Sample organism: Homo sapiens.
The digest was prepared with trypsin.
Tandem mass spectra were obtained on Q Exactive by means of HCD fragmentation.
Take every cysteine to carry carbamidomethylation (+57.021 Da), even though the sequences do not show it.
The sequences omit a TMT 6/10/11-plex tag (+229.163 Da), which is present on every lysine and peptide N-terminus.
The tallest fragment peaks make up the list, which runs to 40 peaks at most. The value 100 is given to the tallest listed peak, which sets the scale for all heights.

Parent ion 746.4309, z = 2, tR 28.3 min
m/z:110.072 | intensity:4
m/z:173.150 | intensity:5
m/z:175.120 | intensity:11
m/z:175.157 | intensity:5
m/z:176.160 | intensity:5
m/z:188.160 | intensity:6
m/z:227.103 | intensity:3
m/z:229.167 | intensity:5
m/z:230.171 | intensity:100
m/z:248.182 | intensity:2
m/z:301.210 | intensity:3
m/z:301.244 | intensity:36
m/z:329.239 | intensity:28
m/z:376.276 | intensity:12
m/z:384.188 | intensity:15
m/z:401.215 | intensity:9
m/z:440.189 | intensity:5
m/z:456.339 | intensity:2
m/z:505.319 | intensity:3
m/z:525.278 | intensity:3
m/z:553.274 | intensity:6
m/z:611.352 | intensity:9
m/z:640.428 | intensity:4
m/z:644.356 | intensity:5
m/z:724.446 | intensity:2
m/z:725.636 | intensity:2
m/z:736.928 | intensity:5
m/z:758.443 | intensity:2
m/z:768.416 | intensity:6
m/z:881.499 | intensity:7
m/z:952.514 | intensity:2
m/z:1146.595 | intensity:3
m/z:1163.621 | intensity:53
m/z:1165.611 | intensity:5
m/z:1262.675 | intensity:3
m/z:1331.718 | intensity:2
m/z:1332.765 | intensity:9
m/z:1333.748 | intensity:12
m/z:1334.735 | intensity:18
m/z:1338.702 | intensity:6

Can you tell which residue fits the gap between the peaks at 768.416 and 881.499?
Gap 113.083: leucine or isoleucine (L/I), residue mass 113.084.

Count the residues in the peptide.
It contains 11 residues.

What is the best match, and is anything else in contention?
VPNNNLPIPER (prob. 99%)

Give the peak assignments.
{"175.120": "y1", "227.103": "internal-PE", "230.171": "whole tag", "301.244": "a1", "329.239": "b1", "384.188": "y3-NH3", "401.215": "y3", "440.189": "internal-PNNN", "525.278": "y9-NH3++", "553.274": "internal-PNNNL", "611.352": "y5", "768.416": "b5", "881.499": "b6", "952.514": "y8", "1146.595": "y10-NH3", "1163.621": "y10"}

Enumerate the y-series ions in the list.
y1, y3, y5, y8 and y10.

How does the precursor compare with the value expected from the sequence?
With a calculated m/z of 746.4277, the error comes to +4.3 ppm.

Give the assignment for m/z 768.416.
m/z 768.416 corresponds to b5, i.e. the first 5 residues (VPNNN), charge 1+.

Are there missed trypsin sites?
No missed cleavages.